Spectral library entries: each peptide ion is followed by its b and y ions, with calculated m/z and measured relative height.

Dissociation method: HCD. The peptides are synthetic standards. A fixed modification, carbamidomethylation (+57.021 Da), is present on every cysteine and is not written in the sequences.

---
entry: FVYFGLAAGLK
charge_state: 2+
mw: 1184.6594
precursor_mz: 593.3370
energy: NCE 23
mz_values: [147.113, 247.144, 260.197, 317.218, 388.255, 388.737, 410.207, 459.293, 470.269, 519.803, 557.276, 572.377, 614.297, 629.398, 727.381, 776.466, 798.419, 869.456, 926.477, 939.530, 1038.598, 1039.561]
intensity_values: [2, 59, 1, 3, 3, 1, 18, 5, 23, 1, 4, 3, 1, 33, 1, 32, 1, 1, 1, 100, 3, 1]
ann: ["y1", "b2", "y2", "y3", "y4", "y8^2", "b3", "y5", "y9^2", "y10^2", "b4", "y6", "b5", "y7", "b6", "y8", "b7", "b8", "b9", "y9", "y10", "b10"]

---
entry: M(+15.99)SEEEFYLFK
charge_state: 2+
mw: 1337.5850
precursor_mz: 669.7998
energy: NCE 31
mz_values: [147.113, 235.075, 294.181, 364.117, 407.265, 488.245, 493.160, 570.329, 717.397, 846.440, 975.482, 1104.525, 1191.557]
intensity_values: [59, 64, 100, 28, 69, 20, 8, 45, 58, 48, 81, 60, 44]
ann: ["y1", "b2", "y2", "b3", "y3", "y7^2", "b4", "y4", "y5", "y6", "y7", "y8", "y9"]

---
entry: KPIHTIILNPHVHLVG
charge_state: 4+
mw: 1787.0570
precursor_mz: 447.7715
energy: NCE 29
mz_values: [175.108, 238.653, 288.192, 289.176, 339.239, 345.719, 379.719, 402.261, 425.251, 436.741, 455.278, 458.803, 476.298, 483.949, 493.283, 500.965, 515.824, 524.319, 538.659, 549.825, 553.995, 564.350, 577.346, 632.880, 661.378, 682.414, 690.430, 725.420, 750.944, 758.431, 803.514, 872.474, 985.558, 1030.641]
intensity_values: [79, 9, 5, 8, 9, 19, 16, 32, 10, 5, 9, 12, 24, 18, 12, 100, 16, 15, 8, 23, 21, 5, 14, 51, 7, 52, 11, 5, 98, 25, 11, 10, 10, 9]
ann: ["y2", "b4^2", "y3", "b5^2", "b3", "b6^2", "y7^2", "b7^2", "y4", "y8^2", "b12^3", "b8^2", "b4", "y13^3", "y9^2", "b13^3", "b9^2", "y5", "b14^3", "y10^2", "y15^3", "b10^2", "b5", "b11^2", "y6", "b12^2", "b6", "y13^2", "b13^2", "y7", "b7", "y8", "y9", "b9"]

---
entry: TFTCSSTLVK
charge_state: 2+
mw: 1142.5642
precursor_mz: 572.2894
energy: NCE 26
mz_values: [147.113, 246.181, 249.123, 350.171, 359.265, 448.231, 521.766, 547.345, 634.377, 794.408, 895.455]
intensity_values: [13, 5, 39, 8, 1, 17, 10, 6, 18, 27, 100]
ann: ["y1", "y2", "b2", "b3", "y3", "y8^2", "y9^2", "y5", "y6", "y7", "y8"]

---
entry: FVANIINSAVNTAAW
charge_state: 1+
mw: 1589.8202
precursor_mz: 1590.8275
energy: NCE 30
mz_values: [247.144, 318.181, 432.224, 545.308, 772.435, 859.467, 930.504, 1029.573]
intensity_values: [21, 16, 71, 100, 14, 14, 15, 10]
ann: ["b2", "b3", "b4", "b5", "b7", "b8", "b9", "b10"]

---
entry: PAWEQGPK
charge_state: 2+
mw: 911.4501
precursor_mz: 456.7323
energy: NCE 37
mz_values: [147.113, 169.097, 244.166, 301.187, 355.176, 429.246, 484.219, 558.288, 669.299, 744.367, 815.405]
intensity_values: [10, 41, 47, 89, 7, 43, 4, 51, 1, 79, 100]
ann: ["y1", "b2", "y2", "y3", "b3", "y4", "b4", "y5", "b6", "y6", "y7"]